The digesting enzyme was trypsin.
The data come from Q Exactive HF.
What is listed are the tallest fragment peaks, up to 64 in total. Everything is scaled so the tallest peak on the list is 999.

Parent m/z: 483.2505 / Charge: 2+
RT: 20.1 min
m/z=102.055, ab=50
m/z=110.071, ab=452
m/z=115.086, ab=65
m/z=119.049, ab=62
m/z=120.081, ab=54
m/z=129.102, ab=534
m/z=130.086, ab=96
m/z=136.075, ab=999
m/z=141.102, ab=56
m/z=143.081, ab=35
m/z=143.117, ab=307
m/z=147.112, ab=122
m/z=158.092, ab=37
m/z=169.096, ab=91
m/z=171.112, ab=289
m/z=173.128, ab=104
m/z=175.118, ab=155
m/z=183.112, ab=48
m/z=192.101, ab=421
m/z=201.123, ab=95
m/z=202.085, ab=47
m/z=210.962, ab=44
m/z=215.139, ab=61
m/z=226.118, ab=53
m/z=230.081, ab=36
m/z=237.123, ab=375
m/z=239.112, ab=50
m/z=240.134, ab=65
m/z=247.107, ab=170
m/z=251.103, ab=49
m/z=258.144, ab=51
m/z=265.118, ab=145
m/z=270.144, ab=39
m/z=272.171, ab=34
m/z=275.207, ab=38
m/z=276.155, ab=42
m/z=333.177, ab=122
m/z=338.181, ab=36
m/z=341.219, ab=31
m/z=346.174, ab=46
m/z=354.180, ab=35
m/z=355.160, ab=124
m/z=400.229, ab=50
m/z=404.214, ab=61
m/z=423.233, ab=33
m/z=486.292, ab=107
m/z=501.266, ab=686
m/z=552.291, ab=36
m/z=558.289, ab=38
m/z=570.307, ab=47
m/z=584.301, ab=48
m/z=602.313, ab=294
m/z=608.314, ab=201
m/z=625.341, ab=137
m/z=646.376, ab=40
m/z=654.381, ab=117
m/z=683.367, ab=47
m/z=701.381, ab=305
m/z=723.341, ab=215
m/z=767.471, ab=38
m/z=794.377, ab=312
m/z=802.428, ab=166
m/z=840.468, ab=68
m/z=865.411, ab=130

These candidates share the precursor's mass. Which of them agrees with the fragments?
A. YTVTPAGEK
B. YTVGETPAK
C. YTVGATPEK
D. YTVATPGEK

Best fit: A
Matched b and y ions by option: 9 for A, 5 for B, 6 for C and 7 for D.

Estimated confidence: 0.99
Peak annotations: 136.075 Y immonium, 501.266 y5, 129.102 y1-H2O, 237.123 a2, 701.381 y7, 602.313 y6, 247.107 b2-H2O, 802.428 y8, 265.118 b2, 355.160 int PAGE, 333.177 y3, 147.112 y1, 173.128 int TV-CO, 130.086 y1-NH3, 201.123 int TV, 169.096 int PA, 404.214 y4, 141.102 int PA-CO, 226.118 int PAG, 258.144 y2-H2O, 102.055 E immonium, 584.301 y6-H2O, 183.112 int TV-H2O, 683.367 y7-H2O, 346.174 b3-H2O, 276.155 y2, 270.144 int TPA